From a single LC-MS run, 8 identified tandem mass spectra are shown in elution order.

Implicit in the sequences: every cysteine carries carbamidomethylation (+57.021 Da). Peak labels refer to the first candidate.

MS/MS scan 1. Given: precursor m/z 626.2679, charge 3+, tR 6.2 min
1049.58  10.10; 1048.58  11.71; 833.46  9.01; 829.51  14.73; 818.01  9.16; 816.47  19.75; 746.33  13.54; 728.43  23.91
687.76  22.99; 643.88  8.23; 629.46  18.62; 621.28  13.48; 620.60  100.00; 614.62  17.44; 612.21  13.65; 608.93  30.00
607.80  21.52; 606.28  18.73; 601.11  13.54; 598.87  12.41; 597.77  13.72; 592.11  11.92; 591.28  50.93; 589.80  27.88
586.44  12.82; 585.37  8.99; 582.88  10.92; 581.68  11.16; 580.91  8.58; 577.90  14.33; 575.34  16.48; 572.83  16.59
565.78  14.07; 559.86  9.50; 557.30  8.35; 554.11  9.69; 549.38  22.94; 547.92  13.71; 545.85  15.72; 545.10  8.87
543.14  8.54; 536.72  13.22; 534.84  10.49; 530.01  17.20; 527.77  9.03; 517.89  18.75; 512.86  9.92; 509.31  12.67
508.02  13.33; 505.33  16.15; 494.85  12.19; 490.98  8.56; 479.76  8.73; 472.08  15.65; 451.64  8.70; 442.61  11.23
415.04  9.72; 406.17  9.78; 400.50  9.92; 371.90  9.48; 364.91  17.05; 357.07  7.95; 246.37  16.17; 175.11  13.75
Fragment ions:
175.11,y1
246.37,y2
575.34,b10^2
586.44,b5
591.28,y5
592.11,y5 13C
620.60,precursor-H2O^3
643.88,b11^2
728.43,y6
746.33,b6
829.51,y7
833.46,b7
1048.58,b9
Possible sequences: {"RAEDNCSSQTHSEEAR": "confident"}
Elemental formula: C70H113N27O32S; Precursor neutral mass: 1875.782 Da; Order not shown by the fragments: R1-N5, S8-Q9, S12-E14

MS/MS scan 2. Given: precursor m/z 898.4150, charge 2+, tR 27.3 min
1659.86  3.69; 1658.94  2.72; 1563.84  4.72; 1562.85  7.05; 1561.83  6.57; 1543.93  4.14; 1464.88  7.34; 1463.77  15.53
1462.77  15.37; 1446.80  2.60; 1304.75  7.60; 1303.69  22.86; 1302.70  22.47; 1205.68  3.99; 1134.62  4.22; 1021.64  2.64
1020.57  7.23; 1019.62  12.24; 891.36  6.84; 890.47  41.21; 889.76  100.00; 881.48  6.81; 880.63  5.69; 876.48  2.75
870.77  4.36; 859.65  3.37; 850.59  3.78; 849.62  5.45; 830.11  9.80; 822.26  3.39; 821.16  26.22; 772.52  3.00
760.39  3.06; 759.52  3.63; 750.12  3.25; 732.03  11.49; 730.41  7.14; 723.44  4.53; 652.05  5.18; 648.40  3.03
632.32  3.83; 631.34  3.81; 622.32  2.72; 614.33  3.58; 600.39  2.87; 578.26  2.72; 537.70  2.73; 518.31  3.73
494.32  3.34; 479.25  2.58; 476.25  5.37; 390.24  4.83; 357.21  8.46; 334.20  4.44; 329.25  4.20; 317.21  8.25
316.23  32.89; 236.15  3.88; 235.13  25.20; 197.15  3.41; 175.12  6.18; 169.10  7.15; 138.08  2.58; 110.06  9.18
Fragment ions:
175.12,y1
235.13,b2
316.23,b3-H2O
334.20,b3
390.24,y3
476.25,b4-H2O
494.32,b4
518.31,y4
614.33,y5-NH3
631.34,y5
652.05,y11^2
730.41,y6
732.03,y12^2
759.52,b7-H2O
821.16,y14-H2O^2
830.11,y14^2
859.65,y7
889.76,precursor-H2O^2
1019.62,y8
1020.57,y8 13C
1134.62,y9
1205.68,y10
1302.70,y11
1303.69,y11 13C
1462.77,y12
1463.77,y12 13C
1543.93,y13-H2O
1561.83,y13
1562.85,y13 13C
1658.94,y14
Possible sequences: {"HPVCPADCEVLQSQR": "confident"}
Elemental formula: C73H118N24O25S2; Precursor neutral mass: 1794.815 Da; Order not shown by the fragments: S13-Q14

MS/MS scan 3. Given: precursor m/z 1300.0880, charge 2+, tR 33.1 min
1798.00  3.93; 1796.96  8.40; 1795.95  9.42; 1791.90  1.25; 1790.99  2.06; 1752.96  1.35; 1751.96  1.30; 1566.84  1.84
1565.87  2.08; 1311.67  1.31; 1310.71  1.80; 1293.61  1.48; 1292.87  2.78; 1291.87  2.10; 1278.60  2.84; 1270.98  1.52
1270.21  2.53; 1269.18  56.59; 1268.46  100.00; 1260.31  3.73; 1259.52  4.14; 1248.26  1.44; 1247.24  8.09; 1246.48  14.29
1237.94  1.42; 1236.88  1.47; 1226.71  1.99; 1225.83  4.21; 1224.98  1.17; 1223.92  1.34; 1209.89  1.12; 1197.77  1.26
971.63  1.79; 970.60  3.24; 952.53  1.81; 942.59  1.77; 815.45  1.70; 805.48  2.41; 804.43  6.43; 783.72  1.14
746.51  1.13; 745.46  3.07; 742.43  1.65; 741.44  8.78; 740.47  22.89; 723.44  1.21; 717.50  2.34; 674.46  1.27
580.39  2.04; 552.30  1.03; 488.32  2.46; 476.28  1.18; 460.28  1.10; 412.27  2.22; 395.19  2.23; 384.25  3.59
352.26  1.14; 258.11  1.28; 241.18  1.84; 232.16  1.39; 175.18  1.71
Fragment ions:
175.18,y1
241.18,b2-NH3
476.28,y4
488.32,b4
674.46,b6
717.50,a7
745.46,b7
746.51,b7 13C
804.43,y7
805.48,y7 13C
952.53,b9-H2O
970.60,b9
971.63,b9 13C
1225.83,b12
1226.71,b12 13C
1259.52,y11-H2O
1291.87,precursor-NH3^2
1565.87,b15-H2O
1795.95,b17
1796.96,b17 13C
Possible sequences: {"TRTEVSAPQPGTPTCPDCPAPM[+15.9949]GR": "fairly confident"}
Elemental formula: C105H171N33O38S3; Precursor neutral mass: 2598.161 Da; Order not shown by the fragments: T1-E4, V5-S6, P8-Q9, P10-T12, P13-D17, C18-A20, P21-G23

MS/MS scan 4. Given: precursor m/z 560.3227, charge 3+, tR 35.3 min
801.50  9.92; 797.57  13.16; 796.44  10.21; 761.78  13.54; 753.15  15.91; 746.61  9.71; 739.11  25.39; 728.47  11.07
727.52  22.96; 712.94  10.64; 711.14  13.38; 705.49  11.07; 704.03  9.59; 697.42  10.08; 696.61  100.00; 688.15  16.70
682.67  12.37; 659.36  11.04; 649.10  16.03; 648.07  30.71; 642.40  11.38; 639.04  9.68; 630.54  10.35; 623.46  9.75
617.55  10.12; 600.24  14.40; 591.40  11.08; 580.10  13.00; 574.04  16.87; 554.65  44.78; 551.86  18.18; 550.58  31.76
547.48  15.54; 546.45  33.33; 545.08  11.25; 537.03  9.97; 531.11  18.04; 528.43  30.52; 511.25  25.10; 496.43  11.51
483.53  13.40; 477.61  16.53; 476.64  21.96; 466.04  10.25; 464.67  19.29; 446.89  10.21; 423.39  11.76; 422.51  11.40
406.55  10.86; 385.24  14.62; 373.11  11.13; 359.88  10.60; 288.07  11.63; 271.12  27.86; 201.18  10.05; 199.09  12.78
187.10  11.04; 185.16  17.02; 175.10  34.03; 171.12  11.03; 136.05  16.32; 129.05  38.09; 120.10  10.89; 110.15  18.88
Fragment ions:
175.10,y1
271.12,b2-NH3 or y2-NH3
288.07,b2 or y2
385.24,y3 or b3
554.65,precursor-H2O^3
591.40,y11^2
630.54,y6
648.07,y12^2 or b12^2
696.61,y13^2 or b13^2
727.52,y7
728.47,y7 13C
753.15,b14^2
796.44,b7
Possible sequences: {"MRPIALNRPSASPLR": "confident"}
Elemental formula: C72H127N25O19S; Precursor neutral mass: 1677.946 Da; Order not shown by the fragments: M1-I4, A5-N7, S10-L14

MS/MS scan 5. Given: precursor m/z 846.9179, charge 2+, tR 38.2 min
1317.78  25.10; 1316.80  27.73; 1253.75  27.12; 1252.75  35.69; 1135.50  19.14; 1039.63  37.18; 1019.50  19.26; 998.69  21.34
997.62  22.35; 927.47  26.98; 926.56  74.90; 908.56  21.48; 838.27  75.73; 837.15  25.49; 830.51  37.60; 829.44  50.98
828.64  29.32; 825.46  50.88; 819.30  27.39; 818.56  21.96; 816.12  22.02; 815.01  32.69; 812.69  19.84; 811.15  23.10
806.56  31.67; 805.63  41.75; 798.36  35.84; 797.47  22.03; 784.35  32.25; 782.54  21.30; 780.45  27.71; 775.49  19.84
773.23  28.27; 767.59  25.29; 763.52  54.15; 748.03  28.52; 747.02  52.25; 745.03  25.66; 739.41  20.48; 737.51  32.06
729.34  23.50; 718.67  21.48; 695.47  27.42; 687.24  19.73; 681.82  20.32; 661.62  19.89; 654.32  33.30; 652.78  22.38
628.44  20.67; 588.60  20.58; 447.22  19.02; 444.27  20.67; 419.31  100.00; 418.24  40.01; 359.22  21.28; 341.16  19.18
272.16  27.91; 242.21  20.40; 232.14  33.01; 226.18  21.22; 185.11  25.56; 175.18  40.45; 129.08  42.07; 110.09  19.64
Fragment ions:
110.09,H immonium
175.18,y1
272.16,y2
419.31,y3
654.32,b7
747.02,y13^2
763.52,y6
767.59,b8
797.47,y14^2
838.27,precursor-H2O^2
908.56,y7-H2O
926.56,y7
927.47,y7 13C
1039.63,y8
Possible sequences: {"VTSTAGHIYQTDFPR": "confident"}
Elemental formula: C75H113N21O24; Precursor neutral mass: 1691.821 Da; Order not shown by the fragments: S3-H7, Q10-D12

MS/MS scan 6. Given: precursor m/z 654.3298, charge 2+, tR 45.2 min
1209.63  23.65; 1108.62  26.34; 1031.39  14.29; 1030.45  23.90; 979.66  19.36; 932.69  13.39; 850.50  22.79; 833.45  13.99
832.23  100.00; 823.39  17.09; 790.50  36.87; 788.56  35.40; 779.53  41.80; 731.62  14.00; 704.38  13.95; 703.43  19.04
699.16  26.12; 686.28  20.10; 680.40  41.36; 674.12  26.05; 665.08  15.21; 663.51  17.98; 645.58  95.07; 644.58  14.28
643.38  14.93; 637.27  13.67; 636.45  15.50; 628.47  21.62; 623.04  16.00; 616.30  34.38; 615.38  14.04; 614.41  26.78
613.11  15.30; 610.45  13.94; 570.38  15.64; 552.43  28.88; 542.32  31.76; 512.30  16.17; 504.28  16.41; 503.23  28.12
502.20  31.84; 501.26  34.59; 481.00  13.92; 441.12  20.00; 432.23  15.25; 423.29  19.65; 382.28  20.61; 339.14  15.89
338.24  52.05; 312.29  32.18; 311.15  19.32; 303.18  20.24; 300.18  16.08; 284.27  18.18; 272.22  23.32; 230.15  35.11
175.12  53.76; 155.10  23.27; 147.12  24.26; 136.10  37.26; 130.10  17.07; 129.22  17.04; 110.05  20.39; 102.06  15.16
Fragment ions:
129.22,y1-H2O
136.10,Y immonium
147.12,y1
311.15,b3-H2O
423.29,y3
512.30,b5-NH3
552.43,y4
628.47,b6
645.58,precursor-H2O^2
680.40,y5
779.53,y6
850.50,y7
979.66,y8
1030.45,b9-H2O
1031.39,b9-H2O 13C
1108.62,y9
Possible sequences: {"QAEEAVQEYLK": "confident"}
Elemental formula: C57H90N14O21; Precursor neutral mass: 1306.645 Da; Order not shown by the fragments: Q1-A2, Y9-L10

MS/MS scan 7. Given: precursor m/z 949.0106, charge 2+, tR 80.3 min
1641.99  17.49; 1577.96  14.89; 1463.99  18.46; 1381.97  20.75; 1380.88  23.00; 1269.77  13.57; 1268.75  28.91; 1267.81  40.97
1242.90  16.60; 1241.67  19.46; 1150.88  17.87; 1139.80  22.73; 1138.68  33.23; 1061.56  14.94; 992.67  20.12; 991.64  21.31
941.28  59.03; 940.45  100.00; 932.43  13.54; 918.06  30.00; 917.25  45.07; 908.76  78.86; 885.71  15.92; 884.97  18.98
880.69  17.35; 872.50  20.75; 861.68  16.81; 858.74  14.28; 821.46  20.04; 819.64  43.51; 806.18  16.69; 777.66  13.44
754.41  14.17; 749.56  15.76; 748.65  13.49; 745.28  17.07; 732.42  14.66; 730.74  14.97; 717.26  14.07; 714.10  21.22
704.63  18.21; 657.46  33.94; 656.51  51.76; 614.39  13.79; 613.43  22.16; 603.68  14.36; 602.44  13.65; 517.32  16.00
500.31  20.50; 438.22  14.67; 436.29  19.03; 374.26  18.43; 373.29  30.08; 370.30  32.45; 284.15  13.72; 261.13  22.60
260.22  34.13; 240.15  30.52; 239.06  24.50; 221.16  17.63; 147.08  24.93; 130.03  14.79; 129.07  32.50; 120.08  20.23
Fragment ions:
120.08,F immonium
129.07,y1-H2O
147.08,y1
240.15,b2-NH3
260.22,y2
370.30,b3
373.29,y3
500.31,b4-NH3
517.32,b4
602.44,a5
613.43,b5-NH3
656.51,y6
819.64,y7
884.97,y15^2
940.45,precursor-H2O^2
991.64,y9
1061.56,b9-NH3
1138.68,y10
1139.80,y10 13C
1241.67,b10
1267.81,y11
1268.75,y11 13C
1380.88,y12
1381.97,y12 13C
Possible sequences: {"QKLM[+15.9949]IEFGDYPSVLIK": "confident"}
Elemental formula: C88H141N19O25S; Precursor neutral mass: 1896.007 Da; Order not shown by the fragments: K2-L3, G8-D9, P11-V13

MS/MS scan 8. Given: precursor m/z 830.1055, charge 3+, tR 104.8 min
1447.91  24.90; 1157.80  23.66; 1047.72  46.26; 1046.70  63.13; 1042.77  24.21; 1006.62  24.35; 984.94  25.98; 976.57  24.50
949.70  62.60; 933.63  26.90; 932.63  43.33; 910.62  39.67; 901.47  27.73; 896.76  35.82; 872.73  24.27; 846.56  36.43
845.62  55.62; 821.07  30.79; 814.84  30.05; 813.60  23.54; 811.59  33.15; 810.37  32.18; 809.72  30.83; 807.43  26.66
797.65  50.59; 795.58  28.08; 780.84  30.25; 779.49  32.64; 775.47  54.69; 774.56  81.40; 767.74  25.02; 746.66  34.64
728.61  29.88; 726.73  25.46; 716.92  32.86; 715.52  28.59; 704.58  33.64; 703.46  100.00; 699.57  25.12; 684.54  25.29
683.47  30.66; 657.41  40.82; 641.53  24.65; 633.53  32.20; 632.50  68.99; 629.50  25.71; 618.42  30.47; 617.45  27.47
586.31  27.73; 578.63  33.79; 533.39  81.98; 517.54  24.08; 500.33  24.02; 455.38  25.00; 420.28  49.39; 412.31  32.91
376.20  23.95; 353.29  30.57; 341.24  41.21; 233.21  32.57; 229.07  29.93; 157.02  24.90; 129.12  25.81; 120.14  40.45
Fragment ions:
129.12,a2
420.28,y4
455.38,b6-H2O
533.39,y5
586.31,b7
629.50,a8
632.50,y6
633.53,y6 13C
657.41,b8
703.46,y7
704.58,y7 13C
715.52,y15-H2O^2
728.61,b9
774.56,y8
780.84,y16^2
813.60,b18-H2O^2
845.62,y9
846.56,y9 13C
910.62,b11-H2O
932.63,y10
933.63,y10 13C
1046.70,y11
1047.72,y11 13C
1157.80,b26^2 or y25-H2O^2
1447.91,y15
Possible sequences: {"GVAGTSLAASILDASQNSAAAVLSASR": "confident"}
Elemental formula: C103H178N32O39; Precursor neutral mass: 2487.295 Da; Order not shown by the fragments: G1-L7, S10-I11, D13-Q16, S24-R27

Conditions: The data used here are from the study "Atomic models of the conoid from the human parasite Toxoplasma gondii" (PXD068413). Taxon: Toxoplasma gondii. Cryo-EM structures of the Toxoplasma gondii conoid complexes were determined and conoid proteins identified. Proteomics of isolated conoid preparations (gel-separated, pooled sections) supported protein identification; a single run is deposited. The sample was digested using trypsin. Spectra were acquired on Orbitrap Eclipse. Fragment m/z values are accurate only to about 0.5.